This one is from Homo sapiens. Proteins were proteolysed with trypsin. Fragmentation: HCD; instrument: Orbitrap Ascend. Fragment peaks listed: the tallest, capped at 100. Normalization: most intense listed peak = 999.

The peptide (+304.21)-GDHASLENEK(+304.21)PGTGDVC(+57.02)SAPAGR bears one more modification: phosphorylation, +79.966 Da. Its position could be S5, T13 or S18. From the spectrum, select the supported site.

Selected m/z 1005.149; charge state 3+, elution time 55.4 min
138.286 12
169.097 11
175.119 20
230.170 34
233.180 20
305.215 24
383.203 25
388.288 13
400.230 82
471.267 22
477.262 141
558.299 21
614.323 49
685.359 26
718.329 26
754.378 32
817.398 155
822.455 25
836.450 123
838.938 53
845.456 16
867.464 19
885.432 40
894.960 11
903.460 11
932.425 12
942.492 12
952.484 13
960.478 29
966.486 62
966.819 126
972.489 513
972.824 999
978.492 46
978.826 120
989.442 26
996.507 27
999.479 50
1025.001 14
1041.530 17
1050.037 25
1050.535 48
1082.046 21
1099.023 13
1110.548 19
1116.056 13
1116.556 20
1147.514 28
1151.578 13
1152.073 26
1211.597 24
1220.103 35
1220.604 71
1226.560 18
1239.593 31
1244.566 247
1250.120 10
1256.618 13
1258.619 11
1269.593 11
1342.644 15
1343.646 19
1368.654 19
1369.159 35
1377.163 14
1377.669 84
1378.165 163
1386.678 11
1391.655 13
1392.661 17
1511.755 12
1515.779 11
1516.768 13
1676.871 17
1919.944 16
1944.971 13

S5 carries the modification: (+304.21)-GDHAS(+79.97)LENEK(+304.21)PGTGDVC(+57.02)SAPAGR. Fits S5, not T13: y14++ at 838.938, b10++ at 885.432 and y13 at 1244.566. Checked against y8 at 817.398, y14++ at 838.938 and y13 at 1244.566: S5 fits, no fit for S18.

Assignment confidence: near certain
Matched peaks: 169.10: internal-AP, 175.12: y1, 305.22: tag ion, 383.20: y4-NH3, 400.23: y4, 471.27: y5, 477.26: b2, 558.30: y6, 614.32: b3, 685.36: b4, 718.33: y7, 754.38: b5-H3PO4, 817.40: y8, 836.45: b10-H3PO4++, 838.94: y14++, 867.46: b6-H3PO4, 885.43: b10++, 903.46: y15++, 932.43: y9, 960.48: y16++, 972.49: p-H3PO4+++, 972.82: p-H3PO4+++ isotope, 989.44: y10, 996.51: b7-H3PO4, 999.48: p-NH3+++, 1025.00: y17++, 1050.04: b15-H3PO4++, 1050.54: b15-H3PO4++ isotope, 1099.02: b15++, 1110.55: b8-H3PO4, 1116.06: y19-H3PO4++, 1116.56: y19-H3PO4++ isotope, 1147.51: y12, 1151.58: y20-H3PO4++, 1152.07: y20-H3PO4++ isotope, 1220.10: y21-H3PO4++, 1220.60: y21-H3PO4++ isotope, 1226.56: y13-H2O, 1239.59: b9-H3PO4, 1244.57: y13, 1258.62: b19-H3PO4++, 1391.66: b21++, 1676.87: y14, 1919.94: y16